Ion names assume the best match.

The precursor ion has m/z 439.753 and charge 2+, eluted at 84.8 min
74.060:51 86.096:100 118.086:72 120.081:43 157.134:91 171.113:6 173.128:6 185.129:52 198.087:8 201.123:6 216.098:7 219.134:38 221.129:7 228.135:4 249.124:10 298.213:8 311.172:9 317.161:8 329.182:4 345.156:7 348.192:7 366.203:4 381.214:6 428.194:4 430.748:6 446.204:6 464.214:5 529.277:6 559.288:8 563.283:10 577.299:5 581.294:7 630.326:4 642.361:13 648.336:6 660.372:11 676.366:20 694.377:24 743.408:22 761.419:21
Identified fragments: 74.060 (T immonium); 86.096 (L/I immonium); 118.086 (y1); 120.081 (F immonium); 157.134 (a2); 171.113 (internal IG); 185.129 (b2); 198.087 (internal GGT-H2O); 201.123 (y2-H2O); 216.098 (internal GGT); 219.134 (y2); 221.129 (internal TF-CO); 228.135 (internal IGG); 249.124 (internal TF); 298.213 (b3); 329.182 (internal IGGT); 348.192 (y3-H2O); 366.203 (y3); 430.748 (precursor-H2O++); 563.283 (y6-H2O); 581.294 (y6); 642.361 (b7-H2O); 660.372 (b7); 676.366 (y7-H2O); 694.377 (y7); 743.408 (b8-H2O); 761.419 (b8)
Top candidate: AIIGGTFTV (confidence 80%); alternatively LAIGASFTV (confidence 20%)
The evidence is split between these peptides.
Observed mass: 877.491 Da

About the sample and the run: Sample source (organism): Homo sapiens. Sample conditions: run type: fraction series; strain: SK-N-MC expressing HLA-A*02:01; material: cells; health: Ewing sarcoma; treatment: interferon gamma; dose: 100 IU/mL; time: 24 h; extract: HLA class I peptides (bb7.2 immunoprecipitation); fraction: 5. These are peptides measured without any protease digest. MS2 spectra: HCD, acquired on Orbitrap Fusion.